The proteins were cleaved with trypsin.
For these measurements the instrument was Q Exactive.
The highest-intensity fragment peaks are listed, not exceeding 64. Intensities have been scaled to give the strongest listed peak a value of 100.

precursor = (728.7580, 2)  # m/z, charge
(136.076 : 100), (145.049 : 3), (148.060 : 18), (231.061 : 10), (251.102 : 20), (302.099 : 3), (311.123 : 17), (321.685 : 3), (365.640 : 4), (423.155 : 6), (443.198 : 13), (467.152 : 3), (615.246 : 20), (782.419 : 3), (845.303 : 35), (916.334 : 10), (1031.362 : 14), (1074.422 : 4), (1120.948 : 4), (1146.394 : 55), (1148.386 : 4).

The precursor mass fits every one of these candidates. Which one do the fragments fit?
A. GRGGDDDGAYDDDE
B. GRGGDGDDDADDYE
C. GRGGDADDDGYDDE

The peptide is GRGGDGDDDADDYE (B).

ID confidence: near certain
Interpreted peaks:
* 136.076 = Y immonium
* 1146.394 = b(12)
* 845.303 = b(9)
* 615.246 = b(7)
* 148.060 = y(1)
* 311.123 = y(2)
* 1031.362 = b(11)
* 443.198 = b(5)
* 916.334 = b(10)
* 231.061 = internal-DD
* 423.155 = b(9)^2+
* 365.640 = b(8)^2+
* 302.099 = internal-DDA